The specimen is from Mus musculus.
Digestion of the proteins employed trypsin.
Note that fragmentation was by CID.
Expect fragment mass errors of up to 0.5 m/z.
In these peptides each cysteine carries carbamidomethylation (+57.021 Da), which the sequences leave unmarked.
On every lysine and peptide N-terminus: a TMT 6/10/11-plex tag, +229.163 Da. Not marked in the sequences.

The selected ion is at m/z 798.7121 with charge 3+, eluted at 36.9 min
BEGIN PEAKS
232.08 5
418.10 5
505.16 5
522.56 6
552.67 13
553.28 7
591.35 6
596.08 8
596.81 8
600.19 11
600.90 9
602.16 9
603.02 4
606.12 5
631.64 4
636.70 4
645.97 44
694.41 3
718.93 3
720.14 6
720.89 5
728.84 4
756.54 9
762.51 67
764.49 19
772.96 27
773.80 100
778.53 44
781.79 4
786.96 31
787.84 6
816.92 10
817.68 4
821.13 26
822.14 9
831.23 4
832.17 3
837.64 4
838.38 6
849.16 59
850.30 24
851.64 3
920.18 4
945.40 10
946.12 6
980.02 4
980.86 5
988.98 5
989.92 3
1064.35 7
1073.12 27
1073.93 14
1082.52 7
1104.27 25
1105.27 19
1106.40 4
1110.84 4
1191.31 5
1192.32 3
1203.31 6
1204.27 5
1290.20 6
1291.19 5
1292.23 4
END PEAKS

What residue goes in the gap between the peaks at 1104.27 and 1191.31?
Subtraction gives 87.04, which matches the residue mass of serine (S) (87.03).

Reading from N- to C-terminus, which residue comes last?
Arginine, symbol R.

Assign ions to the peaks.
232.08 [y2], 418.10 [y4], 505.16 [y5], 552.67 [y11++], 596.08 [y12++], 602.16 [b4], 603.02 [b4 13C], 606.12 [y6], 645.97 [b10++], 720.14 [y7], 764.49 [y15-H2O++ or y15-NH3++], 773.80 [y15++], 778.53 [b13-H2O++], 786.96 [b13++], 816.92 [y16++], 821.13 [y8], 822.14 [y8 13C], 831.23 [b6-H2O], 849.16 [b6], 850.30 [b6 13C], 920.18 [y9], 945.40 [b16++], 946.12 [b7], 988.98 [b17++], 1073.12 [b19-H2O++], 1104.27 [y11], 1105.27 [y11 13C], 1191.31 [y12], 1192.32 [y12 13C], 1203.31 [b9], 1204.27 [b9 13C]

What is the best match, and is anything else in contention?
SPTSCSPPCSPSVTNTSSVGR - 99%

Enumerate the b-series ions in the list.
b4, b6, b7, b9, b10, b13, b16 and b17.